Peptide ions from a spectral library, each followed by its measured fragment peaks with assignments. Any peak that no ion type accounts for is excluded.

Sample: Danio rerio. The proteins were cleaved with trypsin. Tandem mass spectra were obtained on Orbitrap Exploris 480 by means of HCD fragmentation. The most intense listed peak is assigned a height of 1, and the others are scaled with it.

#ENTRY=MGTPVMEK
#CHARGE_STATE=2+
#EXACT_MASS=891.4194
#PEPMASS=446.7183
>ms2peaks
603.317 , 1.00 (y5)
761.387 , 0.55 (y7)
407.196 , 0.41 (y3)
147.113 , 0.38 (y1)
189.070 , 0.36 (b2)
129.102 , 0.34 (y1-H2O)
743.376 , 0.30 (y7-H2O)
302.163 , 0.24 (y5²⁺)
130.086 , 0.20 (y1-NH3)
290.117 , 0.19 (b3)
506.266 , 0.16 (y4)
457.211 , 0.15 (int. PVME)
276.156 , 0.14 (y2)
704.365 , 0.13 (y6)
ID confidence: high, 99%